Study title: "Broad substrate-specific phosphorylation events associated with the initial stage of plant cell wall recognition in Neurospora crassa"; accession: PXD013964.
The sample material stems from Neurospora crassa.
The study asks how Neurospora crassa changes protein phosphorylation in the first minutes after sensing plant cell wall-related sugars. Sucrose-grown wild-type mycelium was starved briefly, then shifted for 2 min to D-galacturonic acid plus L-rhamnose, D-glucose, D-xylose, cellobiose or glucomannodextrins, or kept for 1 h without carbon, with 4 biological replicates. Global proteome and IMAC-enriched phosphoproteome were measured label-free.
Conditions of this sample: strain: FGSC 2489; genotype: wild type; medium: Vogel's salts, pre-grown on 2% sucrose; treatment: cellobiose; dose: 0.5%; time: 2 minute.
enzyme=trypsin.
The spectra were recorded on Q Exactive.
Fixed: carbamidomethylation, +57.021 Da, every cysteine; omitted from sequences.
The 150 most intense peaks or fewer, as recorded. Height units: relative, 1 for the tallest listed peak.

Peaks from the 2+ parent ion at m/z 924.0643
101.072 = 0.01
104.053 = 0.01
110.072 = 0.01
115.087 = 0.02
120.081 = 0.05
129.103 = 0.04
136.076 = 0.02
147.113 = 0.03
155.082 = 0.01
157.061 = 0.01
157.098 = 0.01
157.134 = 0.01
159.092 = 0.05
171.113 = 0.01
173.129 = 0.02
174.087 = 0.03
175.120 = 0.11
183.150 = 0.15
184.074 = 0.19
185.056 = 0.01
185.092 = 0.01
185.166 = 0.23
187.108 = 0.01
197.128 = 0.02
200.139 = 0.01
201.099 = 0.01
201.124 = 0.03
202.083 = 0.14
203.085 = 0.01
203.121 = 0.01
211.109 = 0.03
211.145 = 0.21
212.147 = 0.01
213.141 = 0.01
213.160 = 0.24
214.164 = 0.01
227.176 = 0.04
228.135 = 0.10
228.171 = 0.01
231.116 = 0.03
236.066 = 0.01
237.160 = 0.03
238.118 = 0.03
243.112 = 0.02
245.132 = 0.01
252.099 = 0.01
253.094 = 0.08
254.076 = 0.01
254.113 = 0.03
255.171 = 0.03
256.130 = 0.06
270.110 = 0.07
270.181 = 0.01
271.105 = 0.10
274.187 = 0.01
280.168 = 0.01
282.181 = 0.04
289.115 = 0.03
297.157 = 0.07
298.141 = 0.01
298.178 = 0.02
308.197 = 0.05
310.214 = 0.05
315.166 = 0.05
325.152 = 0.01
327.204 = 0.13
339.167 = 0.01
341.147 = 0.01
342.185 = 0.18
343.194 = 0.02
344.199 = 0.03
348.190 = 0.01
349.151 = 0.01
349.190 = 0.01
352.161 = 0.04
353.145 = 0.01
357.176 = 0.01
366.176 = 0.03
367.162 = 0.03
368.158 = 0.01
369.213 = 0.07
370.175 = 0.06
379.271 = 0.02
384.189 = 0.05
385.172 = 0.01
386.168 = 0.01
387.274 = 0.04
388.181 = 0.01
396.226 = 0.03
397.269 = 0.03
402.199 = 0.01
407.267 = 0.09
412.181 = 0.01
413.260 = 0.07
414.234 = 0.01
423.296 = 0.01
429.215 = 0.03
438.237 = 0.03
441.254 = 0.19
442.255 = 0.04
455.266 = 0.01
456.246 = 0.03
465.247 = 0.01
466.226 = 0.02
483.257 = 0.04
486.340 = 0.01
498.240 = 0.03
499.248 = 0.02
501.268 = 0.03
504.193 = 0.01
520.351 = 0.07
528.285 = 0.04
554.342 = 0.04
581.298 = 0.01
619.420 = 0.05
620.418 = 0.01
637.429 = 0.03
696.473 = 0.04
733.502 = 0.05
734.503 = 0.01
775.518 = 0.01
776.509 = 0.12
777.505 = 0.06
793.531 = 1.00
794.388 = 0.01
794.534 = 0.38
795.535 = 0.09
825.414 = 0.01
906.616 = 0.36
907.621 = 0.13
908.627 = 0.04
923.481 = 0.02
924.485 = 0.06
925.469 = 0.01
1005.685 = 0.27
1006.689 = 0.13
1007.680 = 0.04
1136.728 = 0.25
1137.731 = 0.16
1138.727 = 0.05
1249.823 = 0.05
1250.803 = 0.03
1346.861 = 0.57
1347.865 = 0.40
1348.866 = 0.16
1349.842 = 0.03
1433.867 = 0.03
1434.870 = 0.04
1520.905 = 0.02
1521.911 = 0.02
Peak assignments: M immonium 104.053; internal-SP-CO 157.098; internal-NS-CO 174.087; y1 175.120; internal-PI-CO 183.150; internal-NS-H2O 184.074; internal-SP 185.092; a2 185.166; internal-LN-CO 200.139; internal-NS 202.083; internal-NS M+1 203.085; internal-MV-CO 203.121; internal-PI 211.145; internal-PI M+1 212.147; b2 213.160; b2 M+1 214.164; internal-LN 228.135; internal-MV 231.116; internal-IM 245.132; internal-NSS-H2O 271.105; y2 274.187; internal-SPI-H2O 280.168; internal-NSS 289.115; internal-LNS-H2O 297.157; internal-SPI 298.178; internal-IPP 308.197; internal-VIP 310.214; internal-LNS 315.166; b3 327.204; internal-PIM 342.185; internal-IMV 344.199; internal-NSSP 386.168; y3 387.274; b4-H2O 396.226; internal-LNSS 402.199; internal-VIPP 407.267; b4 414.234; internal-PLVL 423.296; internal-SPIM 429.215; internal-PIMV 441.254; internal-PIMV M+1 442.255; b5-H2O 483.257; y4 486.340; b5 501.268; internal-PPLVL 520.351; internal-PIMVI 554.342; b6-NH3 581.298; internal-PPLVLV 619.420; internal-PPLVLV M+1 620.418; y6 696.473; y7-NH3 776.509; y7 793.531; y7 M+1 794.534; y7 M+2 795.535; b8-NH3 825.414; y8 906.616; y8 M+1 907.621; y8 M+2 908.627; y9 1005.685; y9 M+1 1006.689; y10 1136.728; y10 M+1 1137.731; y10 M+2 1138.727; y11 1249.823; y12 1346.861; y12 M+1 1347.865; y12 M+2 1348.866
Likeliest peptide: VLNSSPIMVIPPLVLVR (firm)
PTMs: none
Chemical formula: C86H151N21O21S
Theoretical neutral mass: 1846.1114 Da
Share of listed intensity explained: 77%
Cleavages seen: 14 of 16
Protein: Sidoreflexin (NCU00227, Q7RZY4)
Protein positions: 256-272
Stretches of unproven order: V1-L2, P12-L13